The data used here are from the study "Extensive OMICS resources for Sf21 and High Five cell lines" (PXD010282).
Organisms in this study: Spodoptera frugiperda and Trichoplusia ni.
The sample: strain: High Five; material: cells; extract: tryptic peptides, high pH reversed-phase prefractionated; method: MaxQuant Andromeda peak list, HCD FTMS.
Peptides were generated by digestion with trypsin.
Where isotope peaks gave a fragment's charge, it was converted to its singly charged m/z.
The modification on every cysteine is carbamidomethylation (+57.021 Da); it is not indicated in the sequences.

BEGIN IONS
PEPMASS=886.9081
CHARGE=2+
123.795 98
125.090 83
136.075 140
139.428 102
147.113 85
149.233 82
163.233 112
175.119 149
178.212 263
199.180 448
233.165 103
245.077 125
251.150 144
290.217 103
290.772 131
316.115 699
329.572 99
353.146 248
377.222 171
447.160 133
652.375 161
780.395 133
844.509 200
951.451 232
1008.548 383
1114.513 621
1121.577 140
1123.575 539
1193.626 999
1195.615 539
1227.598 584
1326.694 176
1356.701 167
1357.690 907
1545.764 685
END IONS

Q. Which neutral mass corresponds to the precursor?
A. Mass (neutral) 1771.802 Da, computed as (m/z − 1.00728) × 2.

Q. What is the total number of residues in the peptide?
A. 16 residues.

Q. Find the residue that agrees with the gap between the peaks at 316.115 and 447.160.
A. A residue mass of 131.040, that of methionine (M), matches the observed gap of 131.045.

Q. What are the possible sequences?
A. EDAMVIYGDTDSVMVK (near certain)

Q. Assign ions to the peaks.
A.
  136.08 imm(Y)
  147.11 y1
  245.08 b2
  316.12 b3
  377.22 y3
  447.16 b4
  951.45 y9
  1114.51 y10
  1227.60 y11

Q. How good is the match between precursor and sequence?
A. The theoretical m/z is 886.9077, which gives an error of +0.5 ppm.

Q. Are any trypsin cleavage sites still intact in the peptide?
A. No missed cleavages.